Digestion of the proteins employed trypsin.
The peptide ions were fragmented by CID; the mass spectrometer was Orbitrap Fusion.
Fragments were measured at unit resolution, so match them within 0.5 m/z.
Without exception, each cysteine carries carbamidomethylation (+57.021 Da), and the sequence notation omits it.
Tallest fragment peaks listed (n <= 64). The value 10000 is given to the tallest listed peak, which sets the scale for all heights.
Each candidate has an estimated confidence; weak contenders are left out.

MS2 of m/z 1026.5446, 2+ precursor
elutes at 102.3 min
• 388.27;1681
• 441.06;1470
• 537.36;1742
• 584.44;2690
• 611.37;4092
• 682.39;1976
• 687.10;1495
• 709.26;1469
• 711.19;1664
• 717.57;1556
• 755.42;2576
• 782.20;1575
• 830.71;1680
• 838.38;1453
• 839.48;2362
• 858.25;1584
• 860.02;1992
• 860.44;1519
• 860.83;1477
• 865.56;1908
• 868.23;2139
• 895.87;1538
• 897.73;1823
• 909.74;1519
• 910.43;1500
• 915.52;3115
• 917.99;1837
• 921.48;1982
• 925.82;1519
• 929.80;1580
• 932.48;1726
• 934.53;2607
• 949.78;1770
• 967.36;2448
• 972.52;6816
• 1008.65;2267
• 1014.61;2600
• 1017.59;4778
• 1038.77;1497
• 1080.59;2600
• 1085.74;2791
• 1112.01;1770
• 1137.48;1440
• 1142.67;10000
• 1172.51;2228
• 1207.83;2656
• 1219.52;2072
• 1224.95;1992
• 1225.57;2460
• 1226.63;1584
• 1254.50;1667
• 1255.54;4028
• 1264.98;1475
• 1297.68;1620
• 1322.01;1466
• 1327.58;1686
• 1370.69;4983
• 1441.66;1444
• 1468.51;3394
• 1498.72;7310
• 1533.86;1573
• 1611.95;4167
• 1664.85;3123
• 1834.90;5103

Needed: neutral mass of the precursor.
Evaluating 2 × (m/z − 1.00728) gives 2051.075 Da.

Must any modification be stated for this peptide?
No, none.

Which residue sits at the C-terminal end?
Residue: lysine (K).

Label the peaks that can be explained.
388.27: y4, 584.44: y6 +PV, 755.42: y8 +GN, 915.52: y9 +C, 972.52: y10 +G, 1142.67: y12 +GL, 1255.54: y13 +L, 1370.69: y14 +D, 1441.66: y15 +A, 1498.72: y16 +G, 1611.95: y17 +L, 934.53: y20^2 +GQA, 611.37: b7, 682.39: b8 +A, 910.43: b10 +DL, 1080.59: b12 +GL, 1137.48: b13 +G, 1297.68: b14 +C, 1664.85: b18, 1834.90: b20 +GL, 537.36: b6-NH3, 1017.59: precursor-H2O^2

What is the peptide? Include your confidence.
ALGQALGADLGLGCGNPVGLAK, 0.99

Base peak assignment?
The ion y12 accounts for m/z 1142.67: the last 12 residues (GLGCGNPVGLAK), charge 1+.

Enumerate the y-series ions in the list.
y4, y6, y8, y9, y10, y12, y13, y14, y15, y16, y17 and y20.